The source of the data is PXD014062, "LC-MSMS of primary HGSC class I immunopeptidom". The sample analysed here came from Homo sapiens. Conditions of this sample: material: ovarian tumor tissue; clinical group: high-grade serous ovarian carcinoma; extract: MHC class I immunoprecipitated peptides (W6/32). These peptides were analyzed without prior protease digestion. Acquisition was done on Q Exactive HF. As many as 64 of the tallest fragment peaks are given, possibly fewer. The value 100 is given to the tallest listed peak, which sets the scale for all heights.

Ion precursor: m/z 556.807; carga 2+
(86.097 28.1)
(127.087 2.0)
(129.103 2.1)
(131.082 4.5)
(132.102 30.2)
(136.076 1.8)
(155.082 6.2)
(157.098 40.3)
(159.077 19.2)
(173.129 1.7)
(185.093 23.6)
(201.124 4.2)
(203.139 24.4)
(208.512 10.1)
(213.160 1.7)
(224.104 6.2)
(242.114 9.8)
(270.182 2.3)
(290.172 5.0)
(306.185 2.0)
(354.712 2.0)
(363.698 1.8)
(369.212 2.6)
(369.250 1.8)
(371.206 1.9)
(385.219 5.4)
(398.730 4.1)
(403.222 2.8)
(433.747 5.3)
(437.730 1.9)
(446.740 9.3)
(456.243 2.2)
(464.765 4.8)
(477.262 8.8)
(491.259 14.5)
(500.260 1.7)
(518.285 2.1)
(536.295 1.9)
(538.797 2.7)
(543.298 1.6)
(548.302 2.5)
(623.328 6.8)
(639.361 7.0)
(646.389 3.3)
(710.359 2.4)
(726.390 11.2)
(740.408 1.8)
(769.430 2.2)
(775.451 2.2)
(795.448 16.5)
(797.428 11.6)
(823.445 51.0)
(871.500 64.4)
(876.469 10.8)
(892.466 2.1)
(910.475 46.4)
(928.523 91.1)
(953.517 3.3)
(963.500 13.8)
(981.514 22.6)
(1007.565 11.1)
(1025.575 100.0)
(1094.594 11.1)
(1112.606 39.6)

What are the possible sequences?
SPGPQRSLSAL, probability 0.99

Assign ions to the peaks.
86.097 immonium L/I | 127.087 int. PG-CO | 131.082 int. SA-CO | 132.102 y1 | 155.082 int. PG | 157.098 a2 | 159.077 int. SA | 173.129 int. SL-CO | 185.093 b2 | 201.124 int. SL | 203.139 y2 | 224.104 b3-H2O | 242.114 b3 | 290.172 y3 | 403.222 b8-H2O++ | 446.740 b9-H2O++ | 464.765 y9++ | 491.259 b10++ | 536.295 int. PGPQR | 623.328 b6 | 646.389 y6 | 710.359 b7 | 795.448 a8 | 823.445 b8 | 871.500 y8 | 892.466 b9-H2O | 910.475 b9 | 928.523 y9 | 953.517 a10 | 963.500 b10-H2O | 981.514 b10 | 1007.565 y10-H2O | 1025.575 y10 | 1112.606 prec

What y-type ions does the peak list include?
y1, y2, y3, y6, y8, y9 and y10.